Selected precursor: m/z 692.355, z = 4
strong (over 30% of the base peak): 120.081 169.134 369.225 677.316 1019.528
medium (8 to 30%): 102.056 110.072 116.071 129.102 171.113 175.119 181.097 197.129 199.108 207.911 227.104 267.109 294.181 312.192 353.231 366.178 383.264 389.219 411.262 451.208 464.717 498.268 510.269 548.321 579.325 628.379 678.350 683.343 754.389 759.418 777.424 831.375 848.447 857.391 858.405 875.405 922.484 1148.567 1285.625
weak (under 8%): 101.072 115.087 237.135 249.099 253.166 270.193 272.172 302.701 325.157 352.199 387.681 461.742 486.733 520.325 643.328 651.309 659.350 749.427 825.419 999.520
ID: IRT(ph)PEPTPVPTLVHEPPAAGQEPPR
Estimated confidence: near certain, 99%
Share of listed intensity explained: 76%
Cleavages seen: 17 of 24
From protein: PHD finger and BAH domain-containing protein (NCU07412, Q7S1G1)
Position in protein: 991-1015
Protein's organism: Neurospora crassa
Measured neutral mass: 2765.391 Da
Order taken from the database: I1-R2, P4-P6, P10-V13, G20-Q21
Identified fragments:
101.072  imm Q
102.056  imm E
110.072  imm H
169.134  internal-PV-CO
171.113  internal-PT-CO
175.119  y1
181.097  internal-PT-H2O
197.129  internal-PV
199.108  internal-PT
227.104  internal-PE
237.135  internal-VH
249.099  internal-HE-H2O
253.166  b2-NH3
267.109  internal-HE
270.193  b2
272.172  y2
294.181  internal-PVP
312.192  internal-PTL
352.199  y3-NH3
353.231  b3-H3PO4
366.178  internal-VHE
369.225  y3
387.681  b6++
389.219  b7-H3PO4++
411.262  internal-VPTL
451.208  b3
461.742  y9++
486.733  b8++
498.268  y4
510.269  y10++
548.321  internal-PTLVH
579.325  b5-H3PO4
683.343  y6
754.389  y7
777.424  b7-H3PO4
825.419  y8
848.447  y16++
857.391  b7-H2O
875.405  b7
922.484  y9
1019.528  y10
1148.567  y11
1285.625  y12

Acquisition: The specimen is from Neurospora crassa. Conditions of this sample: strain: FGSC 2489; genotype: wild type; medium: Vogel's salts, pre-grown on 2% sucrose; treatment: D-glucose; dose: 2 mM; time: 2 minute; extract: IMAC phosphopeptide enrichment. Protease used: trypsin. Spectrometer: Q Exactive.